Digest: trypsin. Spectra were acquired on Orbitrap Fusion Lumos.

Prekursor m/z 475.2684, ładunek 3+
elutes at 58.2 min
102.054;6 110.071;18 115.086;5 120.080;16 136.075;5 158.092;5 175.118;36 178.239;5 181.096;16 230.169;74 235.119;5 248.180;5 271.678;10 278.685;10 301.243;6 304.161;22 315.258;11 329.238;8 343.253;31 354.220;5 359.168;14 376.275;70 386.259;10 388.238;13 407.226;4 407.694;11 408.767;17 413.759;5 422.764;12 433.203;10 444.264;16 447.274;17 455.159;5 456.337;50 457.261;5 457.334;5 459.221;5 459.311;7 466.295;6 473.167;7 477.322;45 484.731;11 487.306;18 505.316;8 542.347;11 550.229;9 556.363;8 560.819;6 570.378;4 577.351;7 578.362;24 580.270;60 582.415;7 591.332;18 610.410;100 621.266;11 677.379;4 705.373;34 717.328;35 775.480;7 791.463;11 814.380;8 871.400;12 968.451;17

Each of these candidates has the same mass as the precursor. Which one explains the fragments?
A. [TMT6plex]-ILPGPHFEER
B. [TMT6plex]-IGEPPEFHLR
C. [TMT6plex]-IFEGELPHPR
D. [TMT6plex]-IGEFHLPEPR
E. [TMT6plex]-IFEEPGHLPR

A; [TMT6plex]-ILPGPHFEER. How many b and y ions match? 16 for A, 2 for B, 2 for C, 3 for D and 2 for E.

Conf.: 99%
Interpreted peaks:
- y1, 175.118
- y2, 304.161
- y3, 433.203
- y4, 580.270
- y5, 717.328
- y5(2+), 359.168
- y6, 814.380
- y6(2+), 407.694
- y7, 871.400
- y8, 968.451
- y8(2+), 484.731
- b1, 343.253
- b2, 456.337
- b4, 610.410
- b6(2+), 422.764
- b8(2+), 560.819
- y1-NH3, 158.092
- b6-H2O(2+), 413.759
- a1, 315.258
- a4, 582.415
- internal-PH, 235.119
- imm E, 102.054
- imm H, 110.071
- imm F, 120.080
- cleaved tag, 230.169